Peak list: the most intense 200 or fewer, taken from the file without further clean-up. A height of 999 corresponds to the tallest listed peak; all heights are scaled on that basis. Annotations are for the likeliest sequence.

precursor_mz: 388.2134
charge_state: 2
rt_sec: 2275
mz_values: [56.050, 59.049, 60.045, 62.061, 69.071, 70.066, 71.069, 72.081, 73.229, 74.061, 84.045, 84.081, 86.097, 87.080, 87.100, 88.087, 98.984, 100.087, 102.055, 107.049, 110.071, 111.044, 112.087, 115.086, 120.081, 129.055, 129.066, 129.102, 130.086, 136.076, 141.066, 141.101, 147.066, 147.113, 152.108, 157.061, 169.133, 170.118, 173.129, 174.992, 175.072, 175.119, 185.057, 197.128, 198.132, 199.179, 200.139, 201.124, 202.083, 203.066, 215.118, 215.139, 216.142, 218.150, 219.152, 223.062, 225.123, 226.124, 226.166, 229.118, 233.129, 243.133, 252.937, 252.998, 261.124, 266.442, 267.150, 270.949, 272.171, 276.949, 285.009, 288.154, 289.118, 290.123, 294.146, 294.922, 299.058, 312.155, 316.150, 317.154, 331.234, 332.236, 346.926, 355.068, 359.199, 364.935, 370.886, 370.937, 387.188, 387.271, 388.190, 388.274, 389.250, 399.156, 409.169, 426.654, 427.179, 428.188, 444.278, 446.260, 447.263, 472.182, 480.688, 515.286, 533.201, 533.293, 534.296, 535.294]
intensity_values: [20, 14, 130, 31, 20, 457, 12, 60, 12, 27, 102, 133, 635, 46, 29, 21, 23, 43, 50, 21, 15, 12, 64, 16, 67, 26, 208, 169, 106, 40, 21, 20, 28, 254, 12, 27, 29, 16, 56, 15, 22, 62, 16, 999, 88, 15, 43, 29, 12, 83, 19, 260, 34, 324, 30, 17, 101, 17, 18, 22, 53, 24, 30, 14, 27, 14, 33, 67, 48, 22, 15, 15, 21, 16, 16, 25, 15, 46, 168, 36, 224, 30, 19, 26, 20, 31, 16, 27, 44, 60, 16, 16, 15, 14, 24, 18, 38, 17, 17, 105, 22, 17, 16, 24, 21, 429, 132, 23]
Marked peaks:
147.113,y1 +K
218.150,y2 +A
331.234,y3 +L
446.260,y4 +D
533.293,y5 +S
267.150,y5^2
243.133,b2 +EI
129.102,y1-H2O
130.086,y1-NH3
200.139,y2-H2O
201.124,y2-NH3
215.118,y4-NH3^2
515.286,y5-H2O
225.123,b2-H2O
312.155,b3-H2O
427.179,b4-H2O
102.055,a1
215.139,a2
316.150,internal ISD
387.188,internal SDLA
60.045,S immonium
84.045,E-H2O immonium
84.081,K-NH3 immonium
86.097,L/I immonium
87.100,L/I immonium iso1
216.142,a2 iso1
219.152,y2 iso1
226.124,b2-H2O iso1
317.154,internal ISD iso1
332.236,y3 iso1
388.190,internal SDLA iso1
447.263,y4 iso1
534.296,y5 iso1
535.294,y5 iso2
Possible sequences:
1) EISDLAK (prob. 99%)
Mods: none | Chemical formula: C33H58N8O13 | Error: -0.1 ppm | Cleavages seen: 5 of 6 | Protein match: Dihydrolipoamide acetyltransferase component of pyruvate dehydrogenase complex (BATR1942_10320, A0ABM5LYI3) | Protein positions: 312-318 | Protein's organism: Bacillus atrophaeus | Observed mass: 774.412 Da | Order not shown by the fragments: E1-I2

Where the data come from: Derived from Bacillus atrophaeus ATCC 9372. Experimental condition: strain: ATCC 9372; material: spores; extract: SDS-PAGE single band, trypsin digest. Enzyme used for proteolysis: trypsin. The mass spectrometer used for acquisition was Q Exactive HF.